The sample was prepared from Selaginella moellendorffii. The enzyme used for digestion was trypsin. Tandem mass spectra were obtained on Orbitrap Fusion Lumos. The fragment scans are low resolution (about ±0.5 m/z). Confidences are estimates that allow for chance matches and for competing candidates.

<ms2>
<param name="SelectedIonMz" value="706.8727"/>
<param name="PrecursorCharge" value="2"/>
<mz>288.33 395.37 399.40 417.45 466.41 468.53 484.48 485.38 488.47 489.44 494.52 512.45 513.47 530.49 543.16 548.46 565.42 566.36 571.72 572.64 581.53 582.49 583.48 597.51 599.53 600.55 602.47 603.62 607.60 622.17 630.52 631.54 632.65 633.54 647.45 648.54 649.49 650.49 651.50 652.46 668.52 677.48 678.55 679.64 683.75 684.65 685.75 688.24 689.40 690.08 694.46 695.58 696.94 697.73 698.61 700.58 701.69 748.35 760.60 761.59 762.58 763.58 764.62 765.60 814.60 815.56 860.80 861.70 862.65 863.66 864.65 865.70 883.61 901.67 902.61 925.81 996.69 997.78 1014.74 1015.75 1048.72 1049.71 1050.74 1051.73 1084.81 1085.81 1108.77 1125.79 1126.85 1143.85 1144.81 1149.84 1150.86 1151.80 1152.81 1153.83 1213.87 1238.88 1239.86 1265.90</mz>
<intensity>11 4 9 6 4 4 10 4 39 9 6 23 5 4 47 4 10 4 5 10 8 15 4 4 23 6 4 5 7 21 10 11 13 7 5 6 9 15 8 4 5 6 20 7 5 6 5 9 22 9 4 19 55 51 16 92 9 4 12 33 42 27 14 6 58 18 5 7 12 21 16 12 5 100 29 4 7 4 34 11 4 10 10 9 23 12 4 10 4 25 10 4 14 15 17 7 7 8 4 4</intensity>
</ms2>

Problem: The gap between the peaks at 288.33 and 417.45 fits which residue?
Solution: A gap of 129.12 fits glutamate (E), residue mass 129.04.

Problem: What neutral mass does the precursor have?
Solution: By the relation M = (m/z − 1.00728) × 2, M is 1411.731 Da.

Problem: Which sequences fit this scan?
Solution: GLVELSNPDAELR [99%]

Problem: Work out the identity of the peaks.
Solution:
288.33,y2
399.40,b4
417.45,y3
484.48,a5
488.47,y4
489.44,y4 iso1
494.52,b5-H2O
512.45,b5
513.47,b5 iso1
572.64,y10++
581.53,b6-H2O
599.53,b6
600.55,b6 iso1
603.62,y5
622.17,y11++
678.55,y12++
695.58,b7-H2O
700.58,y6
701.69,y6 iso1
814.60,y7
815.56,y7 iso1
883.61,y8-H2O
901.67,y8
902.61,y8 iso1
1014.74,y9
1015.75,y9 iso1
1108.77,b11-NH3
1125.79,b11
1126.85,b11 iso1
1143.85,y10
1144.81,y10 iso1
1238.88,b12
1239.86,b12 iso1

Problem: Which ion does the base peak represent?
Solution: m/z 901.67 = y8; the last 8 residues (SNPDAELR), charge 1+.

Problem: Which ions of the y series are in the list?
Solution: y2, y3, y4, y5, y6, y7, y8, y9, y10, y11 and y12.

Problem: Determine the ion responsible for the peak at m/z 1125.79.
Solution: mz=1125.79; ion=b11; description=the first 11 residues (GLVELSNPDAE), charge 1+